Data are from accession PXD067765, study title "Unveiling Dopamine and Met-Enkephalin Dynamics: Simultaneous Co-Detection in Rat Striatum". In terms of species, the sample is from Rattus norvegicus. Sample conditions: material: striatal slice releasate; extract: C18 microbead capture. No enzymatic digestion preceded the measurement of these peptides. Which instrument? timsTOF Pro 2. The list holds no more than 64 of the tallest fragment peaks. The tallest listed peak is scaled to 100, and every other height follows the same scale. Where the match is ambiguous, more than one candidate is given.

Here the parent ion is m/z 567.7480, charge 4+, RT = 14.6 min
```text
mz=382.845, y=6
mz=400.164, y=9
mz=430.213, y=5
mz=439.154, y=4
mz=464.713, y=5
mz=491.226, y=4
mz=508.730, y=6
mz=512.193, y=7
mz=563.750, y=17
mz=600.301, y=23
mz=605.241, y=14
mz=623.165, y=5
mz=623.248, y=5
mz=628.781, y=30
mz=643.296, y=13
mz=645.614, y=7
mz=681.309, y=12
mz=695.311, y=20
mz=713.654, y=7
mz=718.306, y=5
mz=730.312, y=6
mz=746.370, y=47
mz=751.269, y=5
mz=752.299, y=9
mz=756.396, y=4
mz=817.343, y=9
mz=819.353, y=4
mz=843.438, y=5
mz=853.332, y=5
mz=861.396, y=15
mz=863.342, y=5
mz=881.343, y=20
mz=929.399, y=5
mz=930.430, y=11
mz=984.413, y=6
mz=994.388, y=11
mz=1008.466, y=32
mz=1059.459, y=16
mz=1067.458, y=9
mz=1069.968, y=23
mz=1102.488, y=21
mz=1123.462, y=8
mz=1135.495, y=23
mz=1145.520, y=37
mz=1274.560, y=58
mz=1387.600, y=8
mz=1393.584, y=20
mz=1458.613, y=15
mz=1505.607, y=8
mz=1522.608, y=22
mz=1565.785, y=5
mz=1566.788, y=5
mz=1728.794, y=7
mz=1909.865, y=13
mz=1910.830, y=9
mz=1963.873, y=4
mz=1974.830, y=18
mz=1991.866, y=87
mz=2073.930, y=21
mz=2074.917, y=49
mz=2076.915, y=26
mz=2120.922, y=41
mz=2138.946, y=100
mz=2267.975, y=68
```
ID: (+42.01)-SFGRDM(+15.99)ELEHFDERDKAQ [secure]
Mods: acetylation on the N-terminus and oxidation on M6; Formula: C95H142N28O35S; Calculated mass: 2266.9913 Da; Precursor mass error: -12.5 ppm; Explained intensity: 67%; Backbone bonds with an ion: 10 of 17; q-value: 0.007; Source protein: RCG50095 (rCG_50095, A6JVF0); Species: Rattus norvegicus; Neutral mass: 2266.963 Da
Identified fragments: y17 at 2138.95, y16 at 1991.87, p at 2267.98, y10 at 1274.56, y17-CH4SO at 2074.92, y6 at 746.37, y17-H2O at 2120.92, y9 at 1145.52, y8 at 1008.47, y10-H2O++ at 628.78, y5-NH3 at 600.30, y17++ at 1069.97, b12 at 1522.61, b7 at 881.34, y16-NH3 at 1974.83, b9-CH4SO at 1059.46, y7 at 861.40, b12-CH4SO at 1458.61, b8-CH4SO at 930.43, b7-CH4SO at 817.34, b6 at 752.30, b9 at 1123.46, y15+++ at 645.61, y17+++ at 713.65, a7 at 853.33